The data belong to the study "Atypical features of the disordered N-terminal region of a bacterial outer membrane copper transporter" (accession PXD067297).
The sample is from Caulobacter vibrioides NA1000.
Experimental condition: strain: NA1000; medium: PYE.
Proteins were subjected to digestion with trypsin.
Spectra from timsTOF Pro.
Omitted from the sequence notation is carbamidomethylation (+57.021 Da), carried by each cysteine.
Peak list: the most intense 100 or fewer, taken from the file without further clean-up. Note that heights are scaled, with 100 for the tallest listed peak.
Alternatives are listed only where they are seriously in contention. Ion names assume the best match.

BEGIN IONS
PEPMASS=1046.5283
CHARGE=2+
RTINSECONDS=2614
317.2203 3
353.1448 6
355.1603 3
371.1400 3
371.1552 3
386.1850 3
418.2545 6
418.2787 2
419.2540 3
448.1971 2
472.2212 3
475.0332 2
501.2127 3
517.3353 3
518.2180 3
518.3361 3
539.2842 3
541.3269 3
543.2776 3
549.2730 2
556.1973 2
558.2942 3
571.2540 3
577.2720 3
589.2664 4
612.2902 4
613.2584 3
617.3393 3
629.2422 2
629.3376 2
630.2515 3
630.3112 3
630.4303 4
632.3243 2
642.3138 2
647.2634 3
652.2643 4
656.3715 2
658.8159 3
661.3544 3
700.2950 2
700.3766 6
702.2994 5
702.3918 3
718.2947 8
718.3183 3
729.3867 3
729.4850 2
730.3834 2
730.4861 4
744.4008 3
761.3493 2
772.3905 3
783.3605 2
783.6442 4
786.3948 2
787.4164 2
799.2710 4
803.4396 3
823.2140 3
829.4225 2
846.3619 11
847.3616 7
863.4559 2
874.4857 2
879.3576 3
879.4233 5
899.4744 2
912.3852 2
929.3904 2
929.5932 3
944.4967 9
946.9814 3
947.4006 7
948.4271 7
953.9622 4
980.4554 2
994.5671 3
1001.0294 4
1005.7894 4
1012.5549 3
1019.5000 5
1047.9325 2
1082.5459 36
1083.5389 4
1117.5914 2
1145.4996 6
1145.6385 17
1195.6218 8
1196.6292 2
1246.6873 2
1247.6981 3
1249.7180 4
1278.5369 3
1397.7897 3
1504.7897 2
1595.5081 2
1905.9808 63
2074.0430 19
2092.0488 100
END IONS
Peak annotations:
mz,ion
317.2203,y3
353.1448,b4-H2O
371.1552,b4
517.3353,y5
518.2180,b5
571.2540,b6-H2O
589.2664,b6
630.4303,y6
700.2950,b7-H2O
718.2947,b7
729.4850,y7
846.3619,b8
847.3616,b8 M+1
929.3904,b9-H2O
944.4967,y18-H2O++
947.4006,b9
1145.6385,y11
1246.6873,y12
1247.6981,y12 M+1
1905.9808,y18
2092.0488,precursor
Match: DAPSFAEQTN[Deamidated]TAEVLVTGIK (good, 90%)
Modifications: deamidation on N10; Chemical formula: C91H146N22O34; Bond coverage: 11 of 19; Species: Caulobacter vibrioides; Precursor neutral mass: 2091.042 Da